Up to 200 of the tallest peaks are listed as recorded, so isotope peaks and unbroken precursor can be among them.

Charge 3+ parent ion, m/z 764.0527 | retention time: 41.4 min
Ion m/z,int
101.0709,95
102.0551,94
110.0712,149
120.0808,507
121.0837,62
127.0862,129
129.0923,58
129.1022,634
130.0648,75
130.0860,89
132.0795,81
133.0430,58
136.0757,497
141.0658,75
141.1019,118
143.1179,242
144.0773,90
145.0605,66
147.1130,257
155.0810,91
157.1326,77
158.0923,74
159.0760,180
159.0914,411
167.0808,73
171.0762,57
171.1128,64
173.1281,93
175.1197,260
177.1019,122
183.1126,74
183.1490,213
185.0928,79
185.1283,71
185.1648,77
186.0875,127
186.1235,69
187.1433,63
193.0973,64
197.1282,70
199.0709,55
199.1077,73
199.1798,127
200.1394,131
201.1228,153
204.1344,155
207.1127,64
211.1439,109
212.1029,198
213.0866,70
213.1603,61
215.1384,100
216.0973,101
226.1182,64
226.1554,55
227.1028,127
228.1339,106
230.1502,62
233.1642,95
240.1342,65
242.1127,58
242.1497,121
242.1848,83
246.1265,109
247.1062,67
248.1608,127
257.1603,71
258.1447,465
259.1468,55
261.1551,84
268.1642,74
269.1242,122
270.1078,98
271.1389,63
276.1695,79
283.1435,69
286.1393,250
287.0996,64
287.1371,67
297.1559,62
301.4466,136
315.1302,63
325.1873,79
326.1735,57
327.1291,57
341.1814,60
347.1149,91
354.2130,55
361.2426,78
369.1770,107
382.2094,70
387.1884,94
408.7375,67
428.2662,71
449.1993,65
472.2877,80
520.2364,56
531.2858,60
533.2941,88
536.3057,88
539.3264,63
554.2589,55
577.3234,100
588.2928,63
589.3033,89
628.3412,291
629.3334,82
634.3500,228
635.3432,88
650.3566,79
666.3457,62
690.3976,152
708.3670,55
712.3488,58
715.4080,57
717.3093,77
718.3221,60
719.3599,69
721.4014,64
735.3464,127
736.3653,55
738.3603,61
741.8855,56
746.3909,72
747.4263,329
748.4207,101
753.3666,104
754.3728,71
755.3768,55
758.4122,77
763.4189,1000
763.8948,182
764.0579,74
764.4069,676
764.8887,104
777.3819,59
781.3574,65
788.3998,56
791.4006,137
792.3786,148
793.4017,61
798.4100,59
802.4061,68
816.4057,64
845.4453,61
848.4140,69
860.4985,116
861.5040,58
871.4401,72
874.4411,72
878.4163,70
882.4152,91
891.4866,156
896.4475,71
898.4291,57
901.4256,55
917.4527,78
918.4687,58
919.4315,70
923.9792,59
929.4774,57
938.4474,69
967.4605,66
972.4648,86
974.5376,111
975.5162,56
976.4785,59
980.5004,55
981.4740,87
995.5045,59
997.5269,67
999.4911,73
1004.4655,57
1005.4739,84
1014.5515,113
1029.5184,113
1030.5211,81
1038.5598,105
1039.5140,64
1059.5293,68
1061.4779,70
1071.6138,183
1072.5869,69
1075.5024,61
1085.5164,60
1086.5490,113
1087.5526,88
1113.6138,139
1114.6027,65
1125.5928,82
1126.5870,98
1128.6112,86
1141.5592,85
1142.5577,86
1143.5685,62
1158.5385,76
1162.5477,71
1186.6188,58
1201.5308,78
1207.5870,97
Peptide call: KIWC[Carbamidomethyl]FGPDGTGPNILTD[Carbamidomethyl]ITK
Assignment confidence: probable
Could also be: none in contention
PTMs: carbamidomethylation on C4 and carbamidomethylation on D17 | Chemical formula: C103H160N26O31S | Error: -4.4 ppm | Share of listed intensity explained: 27% | Taxon: Equus caballus | Neutral mass: 2289.136 Da
What each peak is:
* 129.1022 = y1-H2O
* 120.0808 = F immonium
* 258.1447 = y4-H2O(2+)
* 159.0914 = W immonium
* 747.4263 = y6
* 147.1130 = y1
* 286.1393 = b4-NH3(2+)
* 634.3500 = y5
* 1071.6138 = y9
* 792.3786 = b6
* 248.1608 = y2
* 269.1242 = internal GPN
* 860.4985 = y7
* 974.5376 = y8
* 369.1770 = internal LTD[Carbamidomethyl]-H2O
* 216.0973 = internal GTG
* 270.1078 = internal GPD
* 387.1884 = internal LTD[Carbamidomethyl]
* 130.0860 = y1-NH3
* 533.2941 = y4
* 536.3057 = y9(2+)
* 635.3432 = y12-NH3(2+)
* 1128.6112 = y10
* 242.1848 = b2
* 325.1873 = internal PNI
* 1201.5308 = b11-H2O
* 361.2426 = y3
* 764.0579 = precursor(3+)
* 871.4401 = b7-H2O
* 1162.5477 = b10
* 428.2662 = b3
* 382.2094 = internal GPNI
* 1061.4779 = b9
* 588.2928 = b4
* 230.1502 = y2-H2O
* 121.0837 = F immonium M+1
* 133.0430 = C(cam) immonium
* 861.5040 = y7 M+1
* 327.1291 = internal GPDG
* 1004.4655 = b8

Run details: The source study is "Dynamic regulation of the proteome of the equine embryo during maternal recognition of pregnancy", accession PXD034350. Organism: Equus caballus. The study examines how the proteome and transcriptome of the equine embryo change during maternal recognition of pregnancy. Embryos were collected by uterine flushing from mares on days 10 to 13 after ovulation, and proteins were compared mainly between small (≤5 mm) and large (≥7 mm) embryos. Experimental condition: material: embryo (conceptus). Protein digestion was performed with trypsin. Spectra were acquired by HCD fragmentation; the instrument was Q Exactive HF.